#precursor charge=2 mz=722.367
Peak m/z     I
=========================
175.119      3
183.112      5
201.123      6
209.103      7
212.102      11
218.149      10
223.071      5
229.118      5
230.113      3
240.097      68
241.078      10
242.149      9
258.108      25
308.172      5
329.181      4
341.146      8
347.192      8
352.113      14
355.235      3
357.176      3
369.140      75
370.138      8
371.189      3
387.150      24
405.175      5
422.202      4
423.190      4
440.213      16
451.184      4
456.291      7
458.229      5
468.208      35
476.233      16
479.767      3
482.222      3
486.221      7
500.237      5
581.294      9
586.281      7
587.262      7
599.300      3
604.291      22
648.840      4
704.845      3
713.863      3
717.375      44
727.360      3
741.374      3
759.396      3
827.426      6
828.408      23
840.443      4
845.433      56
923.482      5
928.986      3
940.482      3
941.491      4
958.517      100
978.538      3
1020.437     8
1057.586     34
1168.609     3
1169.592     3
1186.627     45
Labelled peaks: 958.517 y8, 369.140 b3-H2O, 240.097 b2-H2O, 845.433 y7, 1186.627 y10, 717.375 y6, 468.208 b4-H2O, 1057.586 y9, 258.108 b2, 387.150 b3, 828.408 y7-NH3, 604.291 y5, 476.233 y4, 218.149 y2, 581.294 b5-H2O, 242.149 internal LQ, 347.192 y3, 486.221 b4, 587.262 y5-NH3, 586.281 y5-H2O, 201.123 y2-NH3, 827.426 y7-H2O, 500.237 internal LQEE, 229.118 internal EV, 840.443 b7, 648.840 y11-H2O²⁺, 941.491 y8-NH3, 329.181 y3-H2O, 1168.609 y10-H2O, 599.300 b5, 230.113 a2, 727.360 b6, 1169.592 y10-NH3, 355.235 internal LQL, 479.767 y8²⁺, 371.189 internal LQE, 357.176 internal QEV
Proposed sequence: EQEVLQLQEEAK
Reliability: high
Mods: none
Molecular formula: C61H102N16O24
Precursor neutral mass: 1442.719 Da

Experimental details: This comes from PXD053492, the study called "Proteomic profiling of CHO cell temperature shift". Species of origin: Cricetulus griseus. Conditions of this sample: strain: CHO-K1 (monoclonal antibody producing); material: cells; medium: SFM-II; treatment: 37 °C (no shift). Protein cleavage by trypsin. Fragmentation by HCD; spectra measured on Orbitrap Eclipse.